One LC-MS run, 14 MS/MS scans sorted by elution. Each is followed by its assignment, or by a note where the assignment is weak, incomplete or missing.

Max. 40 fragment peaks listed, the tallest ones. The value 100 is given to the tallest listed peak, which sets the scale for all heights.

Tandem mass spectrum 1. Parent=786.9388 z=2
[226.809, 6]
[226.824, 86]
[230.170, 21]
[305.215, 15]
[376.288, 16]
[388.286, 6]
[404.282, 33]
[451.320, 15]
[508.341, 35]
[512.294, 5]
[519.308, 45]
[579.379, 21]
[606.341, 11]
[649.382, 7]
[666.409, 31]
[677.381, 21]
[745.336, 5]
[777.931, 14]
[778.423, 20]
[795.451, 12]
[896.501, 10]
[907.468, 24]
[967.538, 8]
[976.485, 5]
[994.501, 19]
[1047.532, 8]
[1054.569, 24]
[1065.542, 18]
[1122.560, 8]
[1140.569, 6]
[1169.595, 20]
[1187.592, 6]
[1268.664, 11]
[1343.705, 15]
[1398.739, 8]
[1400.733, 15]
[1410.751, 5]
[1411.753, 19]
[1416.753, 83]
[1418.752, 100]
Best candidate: [+304.2071]-VDSATESAGK[+304.2071] [firm]
Labelled peaks: 305.215: tag ion, 376.288: a1, 404.282: b1, 451.320: y1, 508.341: y2, 519.308: b2, 579.379: y3, 606.341: b3, 649.382: y4-NH3, 666.409: y4, 677.381: b4, 777.931: p-H2O^2, 778.423: b5, 795.451: y5, 896.501: y6, 907.468: b6, 967.538: y7, 976.485: b7-H2O, 994.501: b7, 1047.532: b8-H2O, 1054.569: y8, 1065.542: b8, 1122.560: b9, 1169.595: y9

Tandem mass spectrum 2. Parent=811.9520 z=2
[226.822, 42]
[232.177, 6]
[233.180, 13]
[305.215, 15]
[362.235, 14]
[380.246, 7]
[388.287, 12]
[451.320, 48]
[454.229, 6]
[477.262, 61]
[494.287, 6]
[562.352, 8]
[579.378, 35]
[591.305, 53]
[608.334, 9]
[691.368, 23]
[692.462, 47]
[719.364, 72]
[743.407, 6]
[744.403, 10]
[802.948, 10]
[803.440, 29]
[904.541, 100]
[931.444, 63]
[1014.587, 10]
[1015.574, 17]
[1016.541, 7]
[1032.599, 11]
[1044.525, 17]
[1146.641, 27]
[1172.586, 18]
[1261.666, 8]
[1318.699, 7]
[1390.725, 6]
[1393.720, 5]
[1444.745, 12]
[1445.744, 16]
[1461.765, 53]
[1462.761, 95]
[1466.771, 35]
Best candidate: [+304.2071]-GN[+0.9840]NQPDIQK[+304.2071] [firm]
Labelled peaks: 305.215: tag ion, 362.235: b1, 451.320: y1, 454.229: internal-QPDI, 477.262: b2, 562.352: y2-NH3, 579.378: y2, 591.305: b3, 691.368: a4, 692.462: y3, 719.364: b4, 802.948: p-H2O^2, 803.440: p-NH3^2, 904.541: y5, 931.444: b6, 1014.587: y6-H2O, 1015.574: y6-NH3, 1032.599: y6, 1044.525: b7, 1146.641: y7, 1172.586: b8, 1261.666: y8

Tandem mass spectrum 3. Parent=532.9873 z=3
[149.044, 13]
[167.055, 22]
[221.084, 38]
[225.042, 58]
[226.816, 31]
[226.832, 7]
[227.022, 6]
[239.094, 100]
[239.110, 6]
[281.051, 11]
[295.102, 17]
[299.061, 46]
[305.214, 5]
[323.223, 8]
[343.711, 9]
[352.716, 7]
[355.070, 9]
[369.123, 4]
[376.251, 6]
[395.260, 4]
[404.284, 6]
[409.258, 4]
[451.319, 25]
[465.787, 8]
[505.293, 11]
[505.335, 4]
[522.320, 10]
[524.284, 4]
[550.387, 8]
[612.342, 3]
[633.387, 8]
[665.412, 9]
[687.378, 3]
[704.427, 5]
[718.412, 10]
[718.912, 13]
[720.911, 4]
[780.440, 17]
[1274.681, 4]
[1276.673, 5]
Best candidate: AEK[+304.2071]ALDDVK[+304.2071] [firm]
Labelled peaks: 305.214: tag ion, 343.711: b4-H2O^2, 352.716: b4^2, 409.258: b5^2, 451.319: y1, 524.284: b7^2, 550.387: y2, 633.387: b3, 665.412: y3, 704.427: b4, 780.440: y4

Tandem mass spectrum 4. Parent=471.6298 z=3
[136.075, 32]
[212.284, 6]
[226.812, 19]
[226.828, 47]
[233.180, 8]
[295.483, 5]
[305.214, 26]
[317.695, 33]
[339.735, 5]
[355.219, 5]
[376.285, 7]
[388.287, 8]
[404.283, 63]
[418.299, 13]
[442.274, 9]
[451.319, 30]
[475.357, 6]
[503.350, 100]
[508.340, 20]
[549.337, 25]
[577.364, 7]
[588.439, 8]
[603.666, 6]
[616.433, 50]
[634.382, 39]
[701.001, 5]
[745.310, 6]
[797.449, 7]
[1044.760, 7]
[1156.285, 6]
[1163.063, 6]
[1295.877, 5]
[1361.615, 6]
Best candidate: [+304.2071]-VVLYGS[-18.0106]GK[+304.2071] [good]
Labelled peaks: 136.075: Y immonium, 305.214: tag ion, 317.695: y4^2, 376.285: a1, 404.283: b1, 451.319: y1, 475.357: a2, 503.350: b2, 508.340: y2, 577.364: y3, 588.439: a3, 616.433: b3, 634.382: y4, 797.449: y5

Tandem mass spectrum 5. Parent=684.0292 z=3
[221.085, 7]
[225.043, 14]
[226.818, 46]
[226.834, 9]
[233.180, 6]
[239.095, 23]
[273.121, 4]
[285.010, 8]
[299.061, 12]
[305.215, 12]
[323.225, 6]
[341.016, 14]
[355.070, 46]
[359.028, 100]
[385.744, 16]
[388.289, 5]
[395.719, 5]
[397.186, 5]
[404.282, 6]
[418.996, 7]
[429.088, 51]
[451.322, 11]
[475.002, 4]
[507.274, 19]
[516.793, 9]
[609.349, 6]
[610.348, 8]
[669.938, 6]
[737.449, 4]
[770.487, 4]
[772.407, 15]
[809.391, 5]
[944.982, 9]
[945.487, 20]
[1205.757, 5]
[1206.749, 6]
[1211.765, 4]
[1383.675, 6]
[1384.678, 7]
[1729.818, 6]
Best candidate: [+304.2071]-SN[+0.9840]PLGEDFDYRK[+304.2071] [tentative]
Labelled peaks: 305.215: tag ion, 385.744: y3^2, 451.322: y1, 507.274: b2, 516.793: y5^2, 770.487: y3, 772.407: y10^2

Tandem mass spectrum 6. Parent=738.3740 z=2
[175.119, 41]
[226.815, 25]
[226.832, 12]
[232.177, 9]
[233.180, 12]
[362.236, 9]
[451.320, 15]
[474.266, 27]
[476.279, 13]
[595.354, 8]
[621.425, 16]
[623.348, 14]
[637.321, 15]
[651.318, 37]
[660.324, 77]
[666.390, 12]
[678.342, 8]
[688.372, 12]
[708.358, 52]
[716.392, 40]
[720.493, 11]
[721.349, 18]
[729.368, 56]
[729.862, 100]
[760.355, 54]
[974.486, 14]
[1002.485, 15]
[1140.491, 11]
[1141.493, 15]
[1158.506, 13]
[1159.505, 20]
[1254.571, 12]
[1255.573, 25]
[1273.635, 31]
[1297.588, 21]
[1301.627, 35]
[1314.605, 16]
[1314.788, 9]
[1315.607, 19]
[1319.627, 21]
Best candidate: [+304.2071]-GNFDLEGLER with a sodium ion in place of a proton (+21.982 Da) (unlocalised) [good]
Labelled peaks: 175.119: y1, 362.236: b1, 474.266: y4, 476.279: b2, 595.354: a3, 623.348: b3, 716.392: y6, 729.368: p-H2O^2, 729.862: p-NH3^2, 760.355: b4, 974.486: a6, 1002.485: b6, 1273.635: a9, 1301.627: b9

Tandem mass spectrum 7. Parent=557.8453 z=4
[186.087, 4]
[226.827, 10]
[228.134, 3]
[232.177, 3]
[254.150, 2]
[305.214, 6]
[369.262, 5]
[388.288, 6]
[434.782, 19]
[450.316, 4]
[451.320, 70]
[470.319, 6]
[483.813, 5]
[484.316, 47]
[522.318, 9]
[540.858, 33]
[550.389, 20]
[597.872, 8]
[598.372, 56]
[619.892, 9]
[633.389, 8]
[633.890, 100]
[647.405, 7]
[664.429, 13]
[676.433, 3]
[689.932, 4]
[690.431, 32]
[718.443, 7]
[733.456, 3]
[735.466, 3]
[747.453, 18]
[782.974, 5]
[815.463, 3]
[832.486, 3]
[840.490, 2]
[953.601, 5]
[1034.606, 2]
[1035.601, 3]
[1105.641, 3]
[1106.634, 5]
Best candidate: [+304.2071]-K[+304.2071]MVIN[+0.9840]ALNANVK[+304.2071] [firm]
Labelled peaks: 186.087: internal-NA, 228.134: internal-LN, 305.214: tag ion, 369.262: b1^2, 434.782: b2^2, 451.320: y1, 484.316: b3^2, 540.858: b4^2, 550.389: y2, 598.372: b5^2, 633.890: b6^2, 647.405: y3-NH3, 664.429: y3, 690.431: b7^2, 718.443: y4-NH3, 735.466: y4, 747.453: b8^2, 782.974: b9^2, 832.486: y5-NH3

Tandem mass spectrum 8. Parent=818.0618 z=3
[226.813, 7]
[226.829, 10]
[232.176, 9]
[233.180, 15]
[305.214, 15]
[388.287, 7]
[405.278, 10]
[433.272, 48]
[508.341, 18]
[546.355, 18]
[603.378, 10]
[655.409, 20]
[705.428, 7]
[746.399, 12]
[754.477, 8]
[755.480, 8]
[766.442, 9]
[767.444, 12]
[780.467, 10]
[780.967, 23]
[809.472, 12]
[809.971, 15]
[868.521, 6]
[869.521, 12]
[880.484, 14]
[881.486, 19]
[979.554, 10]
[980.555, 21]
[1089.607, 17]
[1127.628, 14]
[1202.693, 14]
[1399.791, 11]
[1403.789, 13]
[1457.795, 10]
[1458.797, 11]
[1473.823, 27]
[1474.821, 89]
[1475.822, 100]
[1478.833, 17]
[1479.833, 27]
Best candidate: [+304.2071]-ASPADMTLEWQESGVEGANR [tentative]
Labelled peaks: 305.214: tag ion, 746.399: b5

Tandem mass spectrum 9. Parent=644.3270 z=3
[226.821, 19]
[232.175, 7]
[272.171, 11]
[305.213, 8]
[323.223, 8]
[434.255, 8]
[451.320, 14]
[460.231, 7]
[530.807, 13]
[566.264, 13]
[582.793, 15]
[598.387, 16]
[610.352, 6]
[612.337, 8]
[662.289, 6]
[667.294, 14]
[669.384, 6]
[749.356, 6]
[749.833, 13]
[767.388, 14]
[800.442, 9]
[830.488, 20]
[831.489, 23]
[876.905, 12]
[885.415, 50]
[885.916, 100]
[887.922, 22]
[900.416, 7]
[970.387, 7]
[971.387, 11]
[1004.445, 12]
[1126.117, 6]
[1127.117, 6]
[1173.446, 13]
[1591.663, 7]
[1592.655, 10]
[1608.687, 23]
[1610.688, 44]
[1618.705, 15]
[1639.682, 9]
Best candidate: [+304.2071]-EFADNLDSDFK[+304.2071] plus a sodium ion in place of a proton (+21.982 Da), site not determined [tentative]
Labelled peaks: 305.213: tag ion, 434.255: b1, 451.320: y1, 582.793: y7^2, 598.387: y2, 749.356: y10^2, 767.388: b4

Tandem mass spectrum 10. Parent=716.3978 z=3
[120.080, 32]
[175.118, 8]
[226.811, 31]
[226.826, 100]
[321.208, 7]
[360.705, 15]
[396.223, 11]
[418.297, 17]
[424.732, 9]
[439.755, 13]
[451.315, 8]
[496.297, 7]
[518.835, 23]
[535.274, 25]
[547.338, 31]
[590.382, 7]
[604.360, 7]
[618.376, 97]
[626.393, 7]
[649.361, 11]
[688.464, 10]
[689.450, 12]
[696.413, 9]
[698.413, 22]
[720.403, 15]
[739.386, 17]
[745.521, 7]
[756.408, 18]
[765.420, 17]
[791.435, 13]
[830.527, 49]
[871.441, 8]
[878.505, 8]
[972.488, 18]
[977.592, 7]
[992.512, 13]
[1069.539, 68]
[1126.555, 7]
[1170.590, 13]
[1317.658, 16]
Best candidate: [+304.2071]-LEAVIFTPTDW[+31.9898]HLLR [good]
Labelled peaks: 120.080: F immonium, 175.118: y1, 418.297: b1, 535.274: y8^2, 547.338: b2, 590.382: a3, 618.376: b3, 739.386: y5-NH3, 756.408: y5, 830.527: b5, 871.441: y6, 972.488: y7, 977.592: b6, 1069.539: y8, 1170.590: y9, 1317.658: y10

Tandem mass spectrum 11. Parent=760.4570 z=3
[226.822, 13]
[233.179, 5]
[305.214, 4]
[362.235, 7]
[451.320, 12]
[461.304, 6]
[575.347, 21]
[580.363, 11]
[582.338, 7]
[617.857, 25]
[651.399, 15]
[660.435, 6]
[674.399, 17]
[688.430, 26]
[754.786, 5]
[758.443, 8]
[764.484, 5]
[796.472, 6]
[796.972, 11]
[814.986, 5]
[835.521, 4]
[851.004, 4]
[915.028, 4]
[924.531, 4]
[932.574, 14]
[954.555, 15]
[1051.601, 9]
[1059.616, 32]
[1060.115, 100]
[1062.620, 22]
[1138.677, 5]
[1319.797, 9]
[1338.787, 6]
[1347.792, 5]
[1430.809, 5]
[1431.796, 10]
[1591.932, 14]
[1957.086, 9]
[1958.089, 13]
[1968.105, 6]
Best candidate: unidentified

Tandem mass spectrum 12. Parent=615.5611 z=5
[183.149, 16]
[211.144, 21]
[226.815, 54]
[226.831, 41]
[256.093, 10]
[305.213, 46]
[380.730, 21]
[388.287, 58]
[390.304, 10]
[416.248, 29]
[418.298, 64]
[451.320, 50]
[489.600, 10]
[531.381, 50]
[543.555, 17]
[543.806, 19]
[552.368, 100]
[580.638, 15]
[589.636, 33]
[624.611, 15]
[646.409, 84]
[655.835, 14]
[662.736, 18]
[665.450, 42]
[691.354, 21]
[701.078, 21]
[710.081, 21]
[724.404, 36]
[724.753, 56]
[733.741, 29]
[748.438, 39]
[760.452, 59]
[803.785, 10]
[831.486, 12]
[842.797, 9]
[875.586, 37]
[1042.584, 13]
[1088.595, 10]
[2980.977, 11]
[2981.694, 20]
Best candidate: not identified

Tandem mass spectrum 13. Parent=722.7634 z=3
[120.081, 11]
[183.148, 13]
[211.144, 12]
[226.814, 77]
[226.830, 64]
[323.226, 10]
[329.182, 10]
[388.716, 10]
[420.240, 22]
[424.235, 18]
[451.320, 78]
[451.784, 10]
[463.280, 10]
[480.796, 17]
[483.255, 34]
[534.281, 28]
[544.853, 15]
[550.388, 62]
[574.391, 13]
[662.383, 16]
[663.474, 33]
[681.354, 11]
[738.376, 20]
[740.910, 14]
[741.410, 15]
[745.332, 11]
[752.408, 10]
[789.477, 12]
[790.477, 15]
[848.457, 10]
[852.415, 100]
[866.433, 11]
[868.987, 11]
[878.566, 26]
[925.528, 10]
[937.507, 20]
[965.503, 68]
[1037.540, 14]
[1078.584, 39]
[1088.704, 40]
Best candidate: [+304.2071]-N[+0.9840]NFGNLIPLSQLVK[+304.2071] [good]
Labelled peaks: 120.081: F immonium, 183.148: internal-IP-CO, 211.144: internal-IP, 329.182: internal-LSQ, 420.240: b1, 451.320: y1, 534.281: b2, 544.853: y7^2, 550.388: y2, 663.474: y3, 681.354: b3, 738.376: b4, 852.415: b5, 878.566: y5, 937.507: a6, 965.503: b6, 1078.584: b7, 1088.704: y7

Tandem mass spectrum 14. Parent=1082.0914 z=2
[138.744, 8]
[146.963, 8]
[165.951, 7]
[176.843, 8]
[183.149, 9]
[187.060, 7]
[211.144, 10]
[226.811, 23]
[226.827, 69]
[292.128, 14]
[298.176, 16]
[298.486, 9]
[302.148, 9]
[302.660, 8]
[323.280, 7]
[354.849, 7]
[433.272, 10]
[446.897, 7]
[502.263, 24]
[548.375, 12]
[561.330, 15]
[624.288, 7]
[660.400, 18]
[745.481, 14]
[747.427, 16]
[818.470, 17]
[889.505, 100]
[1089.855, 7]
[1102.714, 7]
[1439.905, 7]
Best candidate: [+304.2071]-QGAVSAAPFGSASILPISW [good]
Labelled peaks: 183.149: internal-LP-CO, 211.144: internal-LP, 292.128: y2, 298.176: internal-PIS, 302.148: internal-PFG, 433.272: b1, 502.263: y4, 561.330: b3, 660.400: b4, 747.427: b5, 818.470: b6, 889.505: b7

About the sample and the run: Proteins were digested with trypsin. Recorded on Orbitrap Fusion Lumos.